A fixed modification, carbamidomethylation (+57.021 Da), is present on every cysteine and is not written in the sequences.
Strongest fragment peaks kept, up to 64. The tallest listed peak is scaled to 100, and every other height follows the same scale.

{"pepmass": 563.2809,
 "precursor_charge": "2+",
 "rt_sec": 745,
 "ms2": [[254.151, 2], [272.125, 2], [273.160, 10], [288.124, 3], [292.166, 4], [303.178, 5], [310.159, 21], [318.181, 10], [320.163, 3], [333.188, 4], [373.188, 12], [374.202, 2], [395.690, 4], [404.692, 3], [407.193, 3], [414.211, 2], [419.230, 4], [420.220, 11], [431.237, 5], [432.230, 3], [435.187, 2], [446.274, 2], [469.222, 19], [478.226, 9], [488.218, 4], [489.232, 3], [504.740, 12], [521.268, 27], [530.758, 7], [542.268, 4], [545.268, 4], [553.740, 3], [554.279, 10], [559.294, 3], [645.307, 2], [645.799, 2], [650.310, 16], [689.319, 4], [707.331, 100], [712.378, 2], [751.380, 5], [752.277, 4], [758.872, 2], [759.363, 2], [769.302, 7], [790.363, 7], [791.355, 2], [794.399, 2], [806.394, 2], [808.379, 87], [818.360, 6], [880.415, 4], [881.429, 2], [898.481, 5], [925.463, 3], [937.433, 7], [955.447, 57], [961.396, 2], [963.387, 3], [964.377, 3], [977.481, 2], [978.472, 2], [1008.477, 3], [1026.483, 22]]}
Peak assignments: 318.18 [b3]; 320.16 [internal AFT]; 333.19 [y3]; 395.69 [y8-18^2]; 404.69 [y8^2]; 419.23 [b4]; 420.22 [y4]; 435.19 [internal FTGE]; 469.22 [y9-18^2]; 478.23 [y9^2]; 504.74 [y10-18^2]; 521.27 [y5]; 554.28 [prec-18^2]; 650.31 [y6]; 689.32 [y7-18]; 707.33 [y7]; 790.36 [y8-18]; 791.36 [y8-17]; 808.38 [y8]; 937.43 [y9-18]; 955.45 [y9]; 1008.48 [y10-18]; 1026.48 [y10]
Assignment: VAFTGETSTGR (confidence 99%)
Molecular formula: C47H76N14O18; Calculated monoisotopic mass: 1124.5462 Da; Precursor error: +0.9 ppm; Explained intensity: 72%; Bonds covered: 8 of 10; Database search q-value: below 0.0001; Precursor neutral mass: 1124.547 Da; Residues the ladder does not order: T9-R11

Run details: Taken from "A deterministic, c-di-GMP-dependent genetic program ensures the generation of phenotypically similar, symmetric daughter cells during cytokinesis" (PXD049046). The sample under study is from Myxococcus xanthus. Sample conditions: material: cells; treatment: biotin 100 µM and cephalexin 35 µg/ml; time: 4 h; medium: 1% CTT liquid medium; extract: streptavidin enrichment of biotinylated proteins, on-bead tryptic digest. For digestion, trypsin was used. The instrument was Orbitrap Exploris 480, and the fragmentation method was HCD.